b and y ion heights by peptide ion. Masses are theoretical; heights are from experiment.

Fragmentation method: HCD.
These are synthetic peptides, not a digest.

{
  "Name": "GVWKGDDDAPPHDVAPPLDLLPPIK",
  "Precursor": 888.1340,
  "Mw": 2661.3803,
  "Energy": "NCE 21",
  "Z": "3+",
  "peaks": {"147.113": [48, "y1"], "454.302": [311, "y4"], "551.847": [181, "y10^2+"], "643.320": [119, "b6"], "695.805": [227, "b13^2+"], "745.339": [321, "b14^2+"], "758.347": [99, "b7"], "780.857": [999, "b15^2+"], "829.384": [67, "b16^2+"], "859.996": [270, "y16^2+"], "873.374": [390, "b8"], "895.514": [480, "y17^2+"], "944.411": [171, "b9"], "1096.565": [245, "y21^2+"], "1102.687": [507, "y10"], "1105.050": [231, "b21^2+"], "1173.724": [163, "y11"]}
}

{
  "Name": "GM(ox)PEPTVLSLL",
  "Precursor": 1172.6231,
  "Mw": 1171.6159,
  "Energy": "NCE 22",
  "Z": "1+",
  "peaks": {"205.064": [20, "b2"], "302.117": [3, "b3"], "431.159": [84, "b4"], "445.302": [8, "y4"], "528.212": [14, "b5"], "544.370": [13, "y5"], "629.260": [107, "b6"], "728.328": [788, "b7"], "742.471": [725, "y7"], "841.412": [918, "b8"], "871.513": [4, "y8"], "928.444": [420, "b9"], "968.566": [892, "y9"], "1041.529": [999, "b10"], "1115.602": [10, "y10"]}
}

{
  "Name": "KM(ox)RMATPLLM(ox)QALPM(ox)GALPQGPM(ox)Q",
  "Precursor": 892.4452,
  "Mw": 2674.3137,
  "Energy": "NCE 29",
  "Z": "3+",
  "peaks": {"147.076": [982, "y1"], "294.112": [149, "y2"], "391.165": [614, "y3"], "448.186": [666, "y4"], "667.343": [174, "b11^2+"], "673.297": [999, "y6"], "702.862": [419, "b12^2+"], "759.404": [246, "b13^2+"], "945.477": [218, "b17^2+"], "945.501": [218, "b8"], "1002.019": [571, "b18^2+"], "1114.575": [159, "b20^2+"], "1143.085": [223, "b21^2+"], "1158.528": [221, "y11"], "1265.130": [153, "b23^2+"], "1517.800": [173, "b13"]}
}

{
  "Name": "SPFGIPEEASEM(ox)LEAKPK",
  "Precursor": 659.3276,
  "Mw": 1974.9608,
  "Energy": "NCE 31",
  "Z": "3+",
  "peaks": {"147.113": [122, "y1"], "185.092": [161, "b2"], "244.166": [289, "y2"], "332.160": [46, "b3"], "372.261": [36, "y3"], "389.182": [161, "b4"], "416.733": [32, "y7^2+"], "443.298": [60, "y4"], "502.266": [215, "b5"], "524.771": [38, "y9^2+"], "560.289": [38, "y10^2+"], "572.340": [81, "y5"], "624.811": [25, "y11^2+"], "685.424": [76, "y6"], "689.332": [29, "y12^2+"], "728.361": [28, "b7"], "737.858": [999, "y13^2+"], "794.400": [81, "y14^2+"], "822.911": [173, "y15^2+"], "832.460": [92, "y7"], "857.404": [56, "b8"], "896.445": [162, "y16^2+"], "928.441": [28, "b9"], "961.502": [45, "y8"], "1048.534": [49, "y9"], "1144.516": [30, "b11"], "1248.614": [27, "y11"], "1474.709": [38, "y13"]}
}

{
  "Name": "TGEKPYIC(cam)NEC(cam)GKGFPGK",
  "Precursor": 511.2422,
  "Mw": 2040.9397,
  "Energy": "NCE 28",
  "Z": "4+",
  "peaks": {"147.113": [180, "y1"], "159.076": [181, "b2"], "301.187": [200, "y3"], "418.518": [90, "y11^3+"], "425.716": [61, "y8^2+"], "490.237": [59, "y9^2+"], "547.258": [277, "y10^2+"], "585.617": [169, "y15^3+"], "627.274": [729, "y11^2+"], "628.631": [225, "y16^3+"], "647.638": [999, "y17^3+"], "676.330": [395, "b6"], "683.816": [152, "y12^2+"], "789.414": [143, "b7"], "813.874": [462, "y14^2+"]}
}

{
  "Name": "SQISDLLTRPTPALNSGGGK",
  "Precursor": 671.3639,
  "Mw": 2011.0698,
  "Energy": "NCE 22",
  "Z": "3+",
  "peaks": {"147.113": [31, "y1"], "216.098": [630, "b2"], "329.182": [169, "b3"], "400.717": [37, "y9^2+"], "416.214": [37, "b4"], "499.767": [36, "y11^2+"], "507.783": [116, "b9^2+"], "531.241": [23, "b5"], "577.817": [64, "y12^2+"], "606.833": [55, "b11^2+"], "628.341": [149, "y13^2+"], "644.325": [39, "b6"], "684.883": [133, "y14^2+"], "741.425": [95, "y15^2+"], "798.939": [140, "y16^2+"], "800.426": [51, "y9"], "842.455": [931, "y17^2+"], "898.997": [999, "y18^2+"], "998.527": [70, "y11"], "1014.558": [21, "b9"]}
}

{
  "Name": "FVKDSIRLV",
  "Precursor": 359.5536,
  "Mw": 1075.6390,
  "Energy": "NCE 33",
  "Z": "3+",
  "peaks": {"118.086": [50, "y1"], "231.170": [26, "y2"], "245.637": [10, "b4^2+"], "247.144": [28, "b2"], "375.239": [6, "b3"], "387.271": [408, "y3"], "415.758": [166, "y7^2+"], "423.745": [59, "b7^2+"], "465.293": [17, "y8^2+"], "490.266": [30, "b4"], "500.355": [145, "y4"], "577.298": [29, "b5"], "587.388": [429, "y5"], "702.414": [999, "y6"], "830.509": [103, "y7"], "846.483": [6, "b7"]}
}

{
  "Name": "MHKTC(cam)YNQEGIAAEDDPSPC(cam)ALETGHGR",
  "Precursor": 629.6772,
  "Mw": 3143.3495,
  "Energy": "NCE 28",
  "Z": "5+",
  "peaks": {"175.119": [25, "y1"], "232.140": [62, "y2"], "269.107": [86, "b2"], "366.510": [191, "y10^3+"], "369.199": [37, "y3"], "420.720": [26, "y8^2+"], "426.221": [91, "y4"], "427.872": [156, "y12^3+"], "498.249": [22, "b4"], "500.735": [81, "y9^2+"], "527.268": [149, "y5"], "532.226": [41, "b8^2+"], "549.261": [999, "y10^2+"], "571.250": [34, "y16^3+"], "592.777": [180, "y11^2+"], "596.747": [48, "b9^2+"], "625.258": [288, "b10^2+"], "641.304": [498, "y12^2+"], "656.311": [173, "y6"], "681.800": [264, "b11^2+"], "698.817": [74, "y13^2+"], "717.319": [323, "b12^2+"], "752.837": [143, "b13^2+"], "756.331": [80, "y14^2+"], "769.395": [166, "y7"], "817.359": [42, "b14^2+"], "820.852": [34, "y15^2+"], "821.343": [63, "b6"], "840.432": [157, "y8"], "856.371": [25, "y16^2+"], "874.872": [31, "b15^2+"], "932.385": [117, "b16^2+"], "935.386": [28, "b7"], "1000.463": [96, "y9"], "1063.445": [23, "b8"], "1097.516": [160, "y10"], "1184.548": [43, "y11"], "1192.487": [27, "b9"], "1249.509": [23, "b10"], "1362.593": [30, "b11"], "1895.855": [19, "y18"]}
}

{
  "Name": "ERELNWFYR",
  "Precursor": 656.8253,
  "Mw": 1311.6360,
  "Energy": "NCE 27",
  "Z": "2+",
  "peaks": {"175.119": [280, "y1"], "286.151": [75, "b2"], "338.182": [58, "y2"], "393.190": [19, "y5^2+"], "414.704": [24, "b6^2+"], "415.194": [50, "b3"], "485.251": [79, "y3"], "528.278": [26, "b4"], "592.304": [999, "y8^2+"], "642.321": [69, "b5"], "671.330": [107, "y4"], "785.373": [101, "y5"], "828.400": [94, "b6"], "898.457": [89, "y6"], "975.468": [144, "b7"], "1027.500": [171, "y7"], "1138.532": [137, "b8"]}
}